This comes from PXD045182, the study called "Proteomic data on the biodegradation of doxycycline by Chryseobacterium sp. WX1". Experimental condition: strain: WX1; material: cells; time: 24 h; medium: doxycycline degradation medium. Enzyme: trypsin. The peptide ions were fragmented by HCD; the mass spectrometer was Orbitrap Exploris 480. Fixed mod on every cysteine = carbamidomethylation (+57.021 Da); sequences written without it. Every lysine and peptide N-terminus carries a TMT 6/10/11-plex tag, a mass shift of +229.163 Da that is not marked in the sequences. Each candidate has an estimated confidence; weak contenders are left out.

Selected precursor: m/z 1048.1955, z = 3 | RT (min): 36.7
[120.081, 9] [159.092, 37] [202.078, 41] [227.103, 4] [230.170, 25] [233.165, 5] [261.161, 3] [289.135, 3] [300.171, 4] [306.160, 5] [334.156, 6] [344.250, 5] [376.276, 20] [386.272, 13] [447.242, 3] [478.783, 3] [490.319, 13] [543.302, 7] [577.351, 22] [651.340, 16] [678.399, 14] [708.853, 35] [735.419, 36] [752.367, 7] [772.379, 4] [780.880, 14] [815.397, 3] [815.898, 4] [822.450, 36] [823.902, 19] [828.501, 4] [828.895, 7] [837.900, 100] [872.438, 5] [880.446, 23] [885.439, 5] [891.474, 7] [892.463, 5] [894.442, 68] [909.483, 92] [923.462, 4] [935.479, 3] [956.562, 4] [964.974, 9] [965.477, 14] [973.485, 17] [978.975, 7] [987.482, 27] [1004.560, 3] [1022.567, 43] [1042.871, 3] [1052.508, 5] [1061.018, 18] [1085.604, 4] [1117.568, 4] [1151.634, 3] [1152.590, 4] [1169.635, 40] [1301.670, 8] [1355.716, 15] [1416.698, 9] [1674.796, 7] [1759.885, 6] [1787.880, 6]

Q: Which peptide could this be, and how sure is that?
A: RPMTLQETDDSGNLWFISSGTSNK 99%

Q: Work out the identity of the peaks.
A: 120.081 immonium F | 159.092 immonium W | 230.170 tag ion | 233.165 internal FI-CO | 261.161 internal FI | 300.171 internal LW | 306.160 internal WF-CO | 334.156 internal WF | 376.276 y(1) | 386.272 b(1) | 447.242 internal LWF | 478.783 b(6)++ | 490.319 y(2) | 543.302 b(7)++ | 577.351 y(3) | 651.340 b(9)++ | 678.399 y(4) | 708.853 b(10)++ | 735.419 y(5) | 752.367 b(11)++ | 780.880 b(12)++ | 822.450 y(6) | 828.501 b(5) | 828.895 b(13)-H2O++ | 837.900 b(13)++ | 885.439 b(14)-H2O++ | 891.474 y(7)-H2O | 892.463 y(7)-NH3 | 894.442 b(14)++ | 909.483 y(7) | 956.562 b(6) | 978.975 y(16)++ | 987.482 b(15)++ | 1004.560 y(8)-H2O | 1022.567 y(8) | 1052.508 b(16)-NH3++ | 1061.018 b(16)++ | 1085.604 b(7) | 1117.568 b(17)++ | 1151.634 y(9)-H2O | 1169.635 y(9) | 1301.670 b(9) | 1355.716 y(10) | 1416.698 b(10) | 1674.796 b(13) | 1759.885 a(14) | 1787.880 b(14)